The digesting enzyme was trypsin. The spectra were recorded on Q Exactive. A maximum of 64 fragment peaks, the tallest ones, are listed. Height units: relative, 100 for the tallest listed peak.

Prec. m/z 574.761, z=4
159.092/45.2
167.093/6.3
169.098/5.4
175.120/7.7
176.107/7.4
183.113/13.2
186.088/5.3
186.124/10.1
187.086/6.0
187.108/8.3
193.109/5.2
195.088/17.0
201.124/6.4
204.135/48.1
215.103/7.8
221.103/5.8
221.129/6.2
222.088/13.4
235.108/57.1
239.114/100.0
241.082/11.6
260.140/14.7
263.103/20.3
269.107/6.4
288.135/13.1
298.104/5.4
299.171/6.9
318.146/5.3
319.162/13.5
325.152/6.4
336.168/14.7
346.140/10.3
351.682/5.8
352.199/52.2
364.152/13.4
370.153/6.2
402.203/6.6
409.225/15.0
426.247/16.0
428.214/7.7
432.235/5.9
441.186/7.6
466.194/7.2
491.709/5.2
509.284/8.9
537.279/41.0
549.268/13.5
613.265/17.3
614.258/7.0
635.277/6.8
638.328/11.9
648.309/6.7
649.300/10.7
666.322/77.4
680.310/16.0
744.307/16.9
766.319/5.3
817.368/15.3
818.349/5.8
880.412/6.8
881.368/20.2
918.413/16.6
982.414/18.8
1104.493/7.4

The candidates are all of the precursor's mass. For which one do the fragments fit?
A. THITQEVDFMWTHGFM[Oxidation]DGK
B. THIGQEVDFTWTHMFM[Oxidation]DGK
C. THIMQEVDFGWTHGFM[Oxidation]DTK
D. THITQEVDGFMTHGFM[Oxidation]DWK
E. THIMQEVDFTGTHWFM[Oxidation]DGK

It's B: THIGQEVDFTWTHMFM[Oxidation]DGK.

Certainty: 0.98
Ion assignments: 159.092: immonium W; 186.088: int(GQ); 186.124: y2-H2O; 187.108: y2-NH3; 204.135: y2; 215.103: int(VD); 221.103: b2-H2O; 235.108: int(DF-CO); 239.114: b2; 260.140: b5-H2O²⁺; 263.103: int(DF); 269.107: int(HM); 288.135: int(TW); 299.171: int(IGQ); 319.162: y3; 325.152: b6-NH3²⁺; 346.140: int(DFT-H2O); 352.199: b3; 364.152: int(DFT); 370.153: int(THM); 409.225: b4; 428.214: int(IGQE); 441.186: y7²⁺; 466.194: y4; 491.709: y8²⁺; 509.284: a5; 537.279: b5; 549.268: y5-CH4SO; 613.265: y5; 635.277: y10²⁺; 638.328: a6; 648.309: b6-H2O; 649.300: b6-NH3; 666.322: b6; 680.310: y6-CH4SO; 744.307: y6; 766.319: y12²⁺; 817.368: y7-CH4SO; 880.412: b8; 881.368: y7; 918.413: y8-CH4SO; 982.414: y8; 1104.493: y9-CH4SO